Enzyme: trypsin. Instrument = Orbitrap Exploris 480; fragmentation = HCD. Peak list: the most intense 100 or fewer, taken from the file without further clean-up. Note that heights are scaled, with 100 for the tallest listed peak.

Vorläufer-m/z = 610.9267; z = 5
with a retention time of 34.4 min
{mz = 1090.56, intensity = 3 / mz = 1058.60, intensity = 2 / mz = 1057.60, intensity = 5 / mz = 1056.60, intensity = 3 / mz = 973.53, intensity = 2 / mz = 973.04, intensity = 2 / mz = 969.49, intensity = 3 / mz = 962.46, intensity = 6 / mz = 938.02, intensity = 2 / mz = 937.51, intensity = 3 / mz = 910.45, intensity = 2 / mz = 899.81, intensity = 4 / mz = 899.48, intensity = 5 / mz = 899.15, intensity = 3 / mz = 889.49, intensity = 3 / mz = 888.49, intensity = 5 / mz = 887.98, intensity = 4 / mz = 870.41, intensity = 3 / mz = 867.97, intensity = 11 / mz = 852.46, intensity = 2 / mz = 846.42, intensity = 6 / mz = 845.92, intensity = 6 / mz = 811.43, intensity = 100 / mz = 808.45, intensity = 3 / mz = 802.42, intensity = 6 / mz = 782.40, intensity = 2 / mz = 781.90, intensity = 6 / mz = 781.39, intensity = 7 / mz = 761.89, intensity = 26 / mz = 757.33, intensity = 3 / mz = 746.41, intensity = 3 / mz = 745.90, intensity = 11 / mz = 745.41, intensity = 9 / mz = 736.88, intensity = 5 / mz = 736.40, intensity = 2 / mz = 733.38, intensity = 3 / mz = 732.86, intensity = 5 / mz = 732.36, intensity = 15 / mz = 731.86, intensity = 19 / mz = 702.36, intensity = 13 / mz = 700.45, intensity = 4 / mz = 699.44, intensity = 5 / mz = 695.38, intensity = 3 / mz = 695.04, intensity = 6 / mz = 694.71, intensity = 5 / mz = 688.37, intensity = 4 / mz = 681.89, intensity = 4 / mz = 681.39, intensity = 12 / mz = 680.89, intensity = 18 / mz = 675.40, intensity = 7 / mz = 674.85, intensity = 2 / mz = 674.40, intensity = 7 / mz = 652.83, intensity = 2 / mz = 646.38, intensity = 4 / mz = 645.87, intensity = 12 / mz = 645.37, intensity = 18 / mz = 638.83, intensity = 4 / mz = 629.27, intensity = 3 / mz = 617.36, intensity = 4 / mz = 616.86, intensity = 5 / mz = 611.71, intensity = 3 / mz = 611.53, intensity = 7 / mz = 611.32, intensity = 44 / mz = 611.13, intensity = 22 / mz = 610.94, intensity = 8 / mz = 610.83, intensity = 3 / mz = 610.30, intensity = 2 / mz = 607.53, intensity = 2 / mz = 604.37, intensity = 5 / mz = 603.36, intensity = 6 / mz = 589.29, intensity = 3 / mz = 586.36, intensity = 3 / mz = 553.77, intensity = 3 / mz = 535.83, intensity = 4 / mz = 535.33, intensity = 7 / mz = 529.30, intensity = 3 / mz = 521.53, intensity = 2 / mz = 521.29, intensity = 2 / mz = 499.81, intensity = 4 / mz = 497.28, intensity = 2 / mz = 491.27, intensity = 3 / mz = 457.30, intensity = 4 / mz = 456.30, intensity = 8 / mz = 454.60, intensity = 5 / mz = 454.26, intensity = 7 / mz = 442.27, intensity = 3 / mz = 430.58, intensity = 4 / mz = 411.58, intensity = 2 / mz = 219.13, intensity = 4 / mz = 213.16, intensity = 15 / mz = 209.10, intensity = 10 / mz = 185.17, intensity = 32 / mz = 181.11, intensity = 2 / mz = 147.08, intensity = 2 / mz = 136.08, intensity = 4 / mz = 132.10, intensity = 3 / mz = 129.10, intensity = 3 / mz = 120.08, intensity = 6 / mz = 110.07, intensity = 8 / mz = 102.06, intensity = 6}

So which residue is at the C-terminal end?
R = arginine.

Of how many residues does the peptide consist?
Its length is 29 residues.

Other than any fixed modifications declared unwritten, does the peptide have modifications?
No.

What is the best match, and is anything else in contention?
1. HAFGTDAGIVHAVADVEAGYAKVELTRPR (high)

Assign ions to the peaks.
102.06 -> immonium E, 110.07 -> immonium H, 120.08 -> immonium F, 136.08 -> immonium Y, 181.11 -> a2, 209.10 -> b2, 411.58 -> y10 3+, 430.58 -> y11 3+, 454.26 -> y12 3+, 454.60 -> y12 3+ M+1, 497.28 -> y13 3+, 499.81 -> y8 2+, 535.33 -> y9 2+, 535.83 -> y9 2+ M+1, 553.77 -> b11 2+, 589.29 -> b12 2+, 607.53 -> parent-NH3 5+, 616.86 -> y10 2+, 617.36 -> y10 2+ M+1, 629.27 -> b6, 638.83 -> b13 2+, 645.37 -> y11 2+, 645.87 -> y11 2+ M+1, 646.38 -> y11 2+ M+2, 680.89 -> y12 2+, 681.39 -> y12 2+ M+1, 681.89 -> y12 2+ M+2, 694.71 -> y19 3+, 695.04 -> y19 3+ M+1, 695.38 -> y19 3+ M+2, 731.86 -> b15 2+, 732.36 -> b15 2+ M+1, 732.86 -> b15 2+ M+2, 736.40 -> y13-H2O 2+, 745.41 -> y13 2+, 757.33 -> b8, 781.39 -> b16 2+, 781.90 -> b16 2+ M+1, 782.40 -> b16 2+ M+2, 845.92 -> b17 2+, 846.42 -> b17 2+ M+1, 852.46 -> y15 2+, 870.41 -> b9, 887.98 -> y16 2+, 888.49 -> y16 2+ M+1, 899.15 -> y26 3+, 899.48 -> y26 3+ M+1, 899.81 -> y26 3+ M+2, 937.51 -> y17 2+, 938.02 -> y17 2+ M+1, 969.49 -> b10, 973.04 -> y18 2+
Likely co-fragmented peptide: KVGTTVIIEDVAFPIAR/3 at m/z 610.36, with 456.30 -> y4, 586.36 -> b6, 603.36 -> y5, 674.40 -> y6, 699.44 -> b7, 1056.60 -> b10